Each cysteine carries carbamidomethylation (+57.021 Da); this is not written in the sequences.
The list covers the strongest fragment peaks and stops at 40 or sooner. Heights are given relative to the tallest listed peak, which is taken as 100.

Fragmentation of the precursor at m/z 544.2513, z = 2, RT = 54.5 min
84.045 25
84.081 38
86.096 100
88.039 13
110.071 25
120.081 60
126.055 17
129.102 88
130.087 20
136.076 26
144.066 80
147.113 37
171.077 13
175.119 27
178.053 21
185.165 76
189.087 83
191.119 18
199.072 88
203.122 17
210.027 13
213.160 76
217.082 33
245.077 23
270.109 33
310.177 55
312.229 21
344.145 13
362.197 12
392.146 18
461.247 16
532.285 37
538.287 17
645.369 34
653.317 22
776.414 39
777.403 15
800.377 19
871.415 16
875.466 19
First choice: DTAFDEVYK
Confidence in the match: near certain
Mods: none | Theoretical neutral mass: 1086.4870 Da | Order not shown by the fragments: D1-T2, E6-V7
Peak assignments: 147.113 -> y1, 310.177 -> y2, 538.287 -> y4, 653.317 -> y5, 800.377 -> y6, 871.415 -> y7, 217.082 -> b2, 129.102 -> y1-H2O, 130.087 -> y1-NH3, 199.072 -> b2-H2O, 270.109 -> b3-H2O, 88.039 -> a1, 189.087 -> a2, 344.145 -> int(DEV), 392.146 -> int(FDE), 84.045 -> E-H2O immonium, 84.081 -> K-NH3 immonium, 120.081 -> F immonium, 136.076 -> Y immonium
Looks chimeric with: VLVMLAAQSR [z=2] - 175.119 -> y1, 213.160 -> b2, 312.229 -> b3, 461.247 -> y4, 532.285 -> y5, 645.369 -> y6, 776.414 -> y7

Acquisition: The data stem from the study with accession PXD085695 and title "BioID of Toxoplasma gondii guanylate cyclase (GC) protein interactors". Species of origin: Toxoplasma gondii RH. Sample details: strain: RH; material: tachyzoites (purified from human foreskin fibroblasts); treatment: biotin 160 µM; time: 18 h; medium: D10 medium on human foreskin fibroblasts; extract: streptavidin pull-down of biotinylated proteins, on-bead trypsin digest. Digestion enzyme: trypsin. Tandem mass spectra were obtained on Q Exactive.